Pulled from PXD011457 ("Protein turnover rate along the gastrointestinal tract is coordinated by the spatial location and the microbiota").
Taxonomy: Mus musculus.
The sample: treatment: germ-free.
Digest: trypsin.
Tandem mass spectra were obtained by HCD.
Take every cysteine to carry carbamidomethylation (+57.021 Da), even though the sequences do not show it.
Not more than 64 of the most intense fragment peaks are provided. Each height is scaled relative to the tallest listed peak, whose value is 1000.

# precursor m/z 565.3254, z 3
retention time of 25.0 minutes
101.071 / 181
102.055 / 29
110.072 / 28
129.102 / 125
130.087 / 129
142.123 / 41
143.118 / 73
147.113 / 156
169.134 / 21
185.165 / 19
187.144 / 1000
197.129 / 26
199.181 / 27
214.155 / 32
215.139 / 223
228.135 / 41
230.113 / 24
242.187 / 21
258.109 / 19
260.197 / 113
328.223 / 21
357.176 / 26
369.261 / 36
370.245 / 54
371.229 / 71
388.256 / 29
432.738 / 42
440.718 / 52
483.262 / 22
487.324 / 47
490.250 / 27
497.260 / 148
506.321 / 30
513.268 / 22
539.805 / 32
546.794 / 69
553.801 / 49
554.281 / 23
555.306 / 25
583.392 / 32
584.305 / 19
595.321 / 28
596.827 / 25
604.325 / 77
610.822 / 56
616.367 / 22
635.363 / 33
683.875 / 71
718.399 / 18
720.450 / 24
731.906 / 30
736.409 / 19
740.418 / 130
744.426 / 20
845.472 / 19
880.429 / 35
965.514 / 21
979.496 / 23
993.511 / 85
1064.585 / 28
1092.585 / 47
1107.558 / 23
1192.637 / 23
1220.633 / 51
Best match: TLIVRHETQEVQIK
Estimated probability: 0.99
Modified residues: none
Molecular formula: C74H128N22O23
Theoretical neutral mass: 1692.9523 Da
Share of listed intensity explained: 71%
Cleavages seen: 11 of 13
Measured neutral mass: 1692.954 Da
Order not shown by the fragments: T1-L2, V4-R5
What each peak is:
101.071 / 181 (imm(Q))
102.055 / 29 (imm(E))
110.072 / 28 (imm(H))
129.102 / 125 (y1-H2O)
130.087 / 129 (y1-NH3)
142.123 / 41 (none)
143.118 / 73 (none)
147.113 / 156 (y1)
169.134 / 21 (none)
185.165 / 19 (none)
187.144 / 1000 (a2)
197.129 / 26 (b2-H2O)
199.181 / 27 (none)
214.155 / 32 (none)
215.139 / 223 (b2)
228.135 / 41 (internal-VQ)
230.113 / 24 (internal-TQ)
242.187 / 21 (y2-H2O)
258.109 / 19 (internal-QE)
260.197 / 113 (y2)
328.223 / 21 (b3)
357.176 / 26 (internal-QEV)
369.261 / 36 (internal-IVR)
370.245 / 54 (y3-H2O)
371.229 / 71 (y3-NH3)
388.256 / 29 (y3)
432.738 / 42 (none)
440.718 / 52 (none)
483.262 / 22 (none)
487.324 / 47 (y4)
490.250 / 27 (none)
497.260 / 148 (none)
506.321 / 30 (internal-IVRH)
513.268 / 22 (none)
539.805 / 32 (b9 2+)
546.794 / 69 (none)
553.801 / 49 (none)
554.281 / 23 (none)
555.306 / 25 (none)
583.392 / 32 (b5)
584.305 / 19 (none)
595.321 / 28 (b10-H2O 2+)
596.827 / 25 (none)
604.325 / 77 (b10 2+)
610.822 / 56 (none)
616.367 / 22 (y5)
635.363 / 33 (none)
683.875 / 71 (y11 2+)
718.399 / 18 (none)
720.450 / 24 (b6)
731.906 / 30 (y12-NH3 2+)
736.409 / 19 (none)
740.418 / 130 (y12 2+)
744.426 / 20 (y6)
845.472 / 19 (y7)
880.429 / 35 (none)
965.514 / 21 (none)
979.496 / 23 (none)
993.511 / 85 (none)
1064.585 / 28 (none)
1092.585 / 47 (none)
1107.558 / 23 (none)
1192.637 / 23 (none)
1220.633 / 51 (none)